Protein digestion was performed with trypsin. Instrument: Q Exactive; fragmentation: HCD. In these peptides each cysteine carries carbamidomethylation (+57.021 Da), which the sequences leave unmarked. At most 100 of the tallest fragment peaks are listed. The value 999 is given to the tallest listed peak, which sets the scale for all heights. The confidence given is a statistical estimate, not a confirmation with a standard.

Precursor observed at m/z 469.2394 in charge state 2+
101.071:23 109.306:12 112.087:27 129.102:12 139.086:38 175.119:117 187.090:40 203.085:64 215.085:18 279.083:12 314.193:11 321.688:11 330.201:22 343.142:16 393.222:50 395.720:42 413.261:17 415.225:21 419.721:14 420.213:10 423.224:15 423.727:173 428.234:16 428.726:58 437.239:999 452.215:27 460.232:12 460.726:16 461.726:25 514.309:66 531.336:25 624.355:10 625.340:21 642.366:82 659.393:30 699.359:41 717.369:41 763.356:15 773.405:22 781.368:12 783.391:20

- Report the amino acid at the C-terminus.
  It is arginine (R).

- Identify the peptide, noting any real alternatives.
  M[Oxidation]MQTVRR
Reliability: 99%

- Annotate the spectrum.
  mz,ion
101.071,immonium Q
112.087,immonium R-NH3
175.119,y1
215.085,b2-CH4SO
279.083,b2
314.193,y2-NH3
321.688,y5-NH3++
330.201,y5++
343.142,b3-CH4SO
395.720,y6++
413.261,y3-NH3
437.239,prec-CH4SO++
460.232,prec-H2O++
460.726,prec-NH3++
514.309,y4-NH3
531.336,y4
642.366,y5-NH3
659.393,y5
699.359,b6-CH4SO
763.356,b6
773.405,y6-NH3

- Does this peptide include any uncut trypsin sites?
  1 altogether: after R6.